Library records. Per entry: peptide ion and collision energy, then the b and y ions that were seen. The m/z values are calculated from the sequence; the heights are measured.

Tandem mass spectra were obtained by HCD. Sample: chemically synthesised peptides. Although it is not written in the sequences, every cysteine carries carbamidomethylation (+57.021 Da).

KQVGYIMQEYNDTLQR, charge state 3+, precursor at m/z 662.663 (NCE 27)
1) 175.119 20.9 y1
2) 257.161 1.9 b2
3) 303.178 15.7 y2
4) 356.229 11.7 b3
5) 410.723 6.7 b7 2+
6) 413.251 3.4 b4
7) 416.262 14.9 y3
8) 455.225 10.5 y7 2+
9) 474.752 2.8 b8 2+
10) 517.309 36.4 y4
11) 539.273 14.7 b9 2+
12) 576.314 36.7 b5
13) 583.775 3.2 y9 2+
14) 632.336 43.0 y5
15) 649.296 7.6 y10 2+
16) 689.398 100.0 b6
17) 735.340 2.2 b12 2+
18) 746.379 87.2 y6
19) 785.864 2.2 b13 2+
20) 820.439 43.3 b7
21) 865.414 2.2 y14 2+
22) 909.442 68.0 y7
23) 929.444 2.0 y15 2+
24) 948.497 15.3 b8
25) 1038.485 52.1 y8
26) 1077.540 31.6 b9
27) 1166.544 24.5 y9
28) 1240.603 4.2 b10
29) 1297.584 4.4 y10

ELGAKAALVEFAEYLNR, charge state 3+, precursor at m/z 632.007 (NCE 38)
1) 175.119 32.7 y1
2) 243.134 6.7 b2
3) 283.158 0.7 y4 2+
4) 289.162 27.1 y2
5) 300.155 4.3 b3
6) 371.193 5.3 b4
7) 383.198 0.6 y6 2+
8) 402.246 38.2 y3
9) 427.261 2.2 b9 2+
10) 491.782 1.7 b10 2+
11) 499.287 5.3 b5
12) 565.309 100.0 y4
13) 565.316 100.0 b11 2+
14) 570.325 9.0 b6
15) 641.362 22.0 b7
16) 694.352 98.1 y5
17) 754.446 31.3 b8
18) 765.389 95.0 y6
19) 853.514 13.0 b9
20) 912.457 56.5 y7
21) 982.557 21.1 b10
22) 1041.500 30.7 y8
23) 1129.625 1.3 b11
24) 1140.568 4.8 y9
25) 1253.652 2.3 y10
26) 1324.690 1.5 y11
27) 1395.727 1.7 y12

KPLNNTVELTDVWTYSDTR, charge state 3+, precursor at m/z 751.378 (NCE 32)
1) 175.119 9.9 y1
2) 226.155 2.1 b2
3) 276.167 75.7 y2
4) 334.690 3.2 b6 2+
5) 339.239 3.8 b3
6) 391.194 6.5 y3
7) 448.745 4.9 b8 2+
8) 464.712 2.2 y7 2+
9) 478.226 19.9 y4
10) 505.287 3.2 b9 2+
11) 555.811 6.3 b10 2+
12) 567.325 4.1 b5
13) 613.325 6.5 b11 2+
14) 641.289 47.9 y5
15) 668.373 11.6 b6
16) 742.337 90.7 y6
17) 743.346 17.6 y12 2+
18) 755.899 4.3 b13 2+
19) 767.441 23.1 b7
20) 896.484 46.1 b8
21) 928.416 100.0 y7
22) 1009.568 15.6 b9
23) 1027.484 16.7 y8
24) 1110.615 7.9 b10
25) 1142.511 16.5 y9
26) 1225.642 39.9 b11
27) 1243.559 10.3 y10
28) 1324.711 20.4 b12
29) 1485.686 3.4 y12

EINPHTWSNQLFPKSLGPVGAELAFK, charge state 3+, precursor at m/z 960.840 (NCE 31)
1) 147.113 37.8 y1
2) 183.113 1.9 y3 2+
3) 243.134 32.7 b2
4) 294.181 73.1 y2
5) 357.177 23.6 b3
6) 365.218 41.9 y3
7) 454.230 9.4 b4
8) 466.266 3.2 y9 2+
9) 478.302 30.8 y4
10) 540.249 7.8 b9 2+
11) 591.289 21.0 b5
12) 604.278 34.0 b10 2+
13) 607.345 10.9 y5
14) 658.882 10.5 y13 2+
15) 660.820 12.6 b11 2+
16) 678.382 4.4 y6
17) 692.336 24.1 b6
18) 707.409 100.0 y14 2+
19) 734.354 3.8 b12 2+
20) 735.404 26.7 y7
21) 780.943 21.3 y15 2+
22) 837.485 3.6 y16 2+
23) 878.416 12.8 b7
24) 890.444 8.8 b15 2+
25) 931.525 46.6 y9
26) 946.986 3.4 b16 2+
27) 958.536 9.2 y18 2+
28) 965.448 15.1 b8
29) 975.497 11.2 b17 2+
30) 988.546 71.7 y10
31) 1002.052 9.8 y19 2+
32) 1024.023 6.4 b18 2+
33) 1079.490 11.7 b9
34) 1095.091 16.9 y20 2+
35) 1101.630 24.0 y11
36) 1137.587 9.4 b21 2+
37) 1145.615 28.6 y21 2+
38) 1188.662 58.1 y12
39) 1202.108 9.7 b22 2+
40) 1207.549 27.3 b10
41) 1214.145 13.5 y22 2+
42) 1262.671 22.7 y23 2+
43) 1316.757 8.6 y13
44) 1320.633 29.6 b11
45) 1413.810 77.9 y14
46) 1467.702 39.8 b12
47) 1560.878 12.5 y15
48) 1692.849 4.0 b14

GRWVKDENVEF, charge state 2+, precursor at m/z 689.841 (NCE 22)
1) 166.086 3.0 y1
2) 214.130 2.9 b2
3) 295.129 7.6 y2
4) 394.197 2.1 y3
5) 400.209 1.6 b3
6) 436.225 1.3 b7 2+
7) 493.246 4.7 b8 2+
8) 499.278 17.7 b4
9) 508.240 1.9 y4
10) 542.780 44.0 b9 2+
11) 607.302 100.0 b10 2+
12) 627.373 9.3 b5
13) 637.283 3.4 y5
14) 742.399 8.4 b6
15) 752.310 1.3 y6
16) 871.442 5.4 b7
17) 880.405 2.3 y7
18) 985.485 4.2 b8
19) 1084.553 11.1 b9
20) 1165.552 1.5 y9
21) 1213.596 0.8 b10

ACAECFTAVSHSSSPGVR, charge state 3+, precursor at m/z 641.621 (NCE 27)
1) 175.119 1.6 y1
2) 232.075 26.9 b2
3) 303.112 7.7 b3
4) 413.712 2.2 y8 2+
5) 428.262 2.6 y4
6) 432.155 2.7 b4
7) 457.228 2.9 y9 2+
8) 506.762 2.8 y10 2+
9) 515.294 1.9 y5
10) 542.281 5.6 y11 2+
11) 592.185 0.5 b5
12) 592.805 10.2 y12 2+
13) 602.326 2.8 y6
14) 666.339 15.3 y13 2+
15) 689.358 6.9 y7
16) 746.354 34.3 y14 2+
17) 810.875 41.7 y15 2+
18) 826.417 6.1 y8
19) 846.394 100.0 y16 2+
20) 913.449 14.6 y9
21) 926.409 2.1 y17 2+
22) 1012.517 5.5 y10
23) 1083.554 3.6 y11
24) 1184.602 3.3 y12
25) 1331.670 0.6 y13